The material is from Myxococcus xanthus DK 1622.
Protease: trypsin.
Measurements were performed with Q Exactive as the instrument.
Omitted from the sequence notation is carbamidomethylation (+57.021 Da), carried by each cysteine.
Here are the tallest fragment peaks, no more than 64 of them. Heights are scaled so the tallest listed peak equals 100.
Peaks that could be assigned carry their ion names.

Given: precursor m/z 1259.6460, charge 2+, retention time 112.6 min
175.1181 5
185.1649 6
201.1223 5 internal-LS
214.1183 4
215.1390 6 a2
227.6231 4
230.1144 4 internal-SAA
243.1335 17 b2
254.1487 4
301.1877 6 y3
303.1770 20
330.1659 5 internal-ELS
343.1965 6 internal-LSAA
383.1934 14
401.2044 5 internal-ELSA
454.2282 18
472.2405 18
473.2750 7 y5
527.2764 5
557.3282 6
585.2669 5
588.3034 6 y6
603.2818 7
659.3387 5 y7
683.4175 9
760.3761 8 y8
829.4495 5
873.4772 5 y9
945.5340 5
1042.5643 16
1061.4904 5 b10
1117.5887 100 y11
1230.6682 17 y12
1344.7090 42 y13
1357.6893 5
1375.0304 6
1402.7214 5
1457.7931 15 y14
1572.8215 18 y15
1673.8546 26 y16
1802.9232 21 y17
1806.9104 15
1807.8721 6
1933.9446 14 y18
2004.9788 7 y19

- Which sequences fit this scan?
  - IELSAAMETDINLPFLTADATGPK [0.99]

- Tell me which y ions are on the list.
  y3, y5, y6, y7, y8, y9, y11, y12, y13, y14, y15, y16, y17, y18 and y19.

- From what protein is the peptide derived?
  Chaperone protein DnaK (dnaK, Q1D7I0), residues 264 to 287.